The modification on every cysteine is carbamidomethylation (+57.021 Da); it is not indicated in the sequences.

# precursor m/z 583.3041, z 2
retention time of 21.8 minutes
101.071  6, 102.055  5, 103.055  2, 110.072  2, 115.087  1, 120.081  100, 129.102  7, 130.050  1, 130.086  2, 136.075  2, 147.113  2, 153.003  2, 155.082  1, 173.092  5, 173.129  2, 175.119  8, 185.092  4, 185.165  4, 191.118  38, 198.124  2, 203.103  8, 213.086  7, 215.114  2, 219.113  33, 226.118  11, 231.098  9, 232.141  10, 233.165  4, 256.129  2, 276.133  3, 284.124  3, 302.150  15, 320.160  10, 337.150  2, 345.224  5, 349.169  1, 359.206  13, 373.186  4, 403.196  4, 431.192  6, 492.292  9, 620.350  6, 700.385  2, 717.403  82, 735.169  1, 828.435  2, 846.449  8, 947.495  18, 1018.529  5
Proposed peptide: FATEPQFLGR
Confidence in the match: confident
Backbone bonds with an ion: 9 of 9
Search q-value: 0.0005
Protein: Talin rod domain-containing protein 1 (TLNRD1, Q9H1K6)
Position in protein: 264-273
Measured neutral mass: 1164.594 Da
Termini: one end was not made by the enzyme
Order not shown by the fragments: none
Identified fragments: 175.119 y1 | 232.141 y2 | 345.224 y3 | 492.292 y4 | 620.350 y5 | 717.403 y6 | 359.206 y6++ | 846.449 y7 | 947.495 y8 | 1018.529 y9 | 219.113 b2 | 320.160 b3 | 215.114 y2-NH3 | 700.385 y6-NH3 | 828.435 y7-H2O | 302.150 b3-H2O | 431.192 b4-H2O | 191.118 a2 | 155.082 internal AT-H2O | 173.092 internal AT | 198.124 internal PQ-CO | 203.103 internal TE-CO | 213.086 internal TE-H2O | 226.118 internal PQ | 231.098 internal TE | 276.133 internal QF | 373.186 internal PQF | 101.071 imm. Q | 102.055 imm. E | 120.081 imm. F

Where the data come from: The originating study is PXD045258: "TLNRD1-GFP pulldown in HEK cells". Sample: Homo sapiens. Recorded for this sample: strain: HEK293T; material: cell lysate; genotype: transient expression of GFP-TLNRD1; treatment: GFP-TLNRD1 bait; medium: DMEM with 10% fetal bovine serum; extract: GFP-Trap pulldown. The proteins had been digested by trypsin. Note that the data were acquired on Orbitrap Fusion Lumos with HCD fragmentation.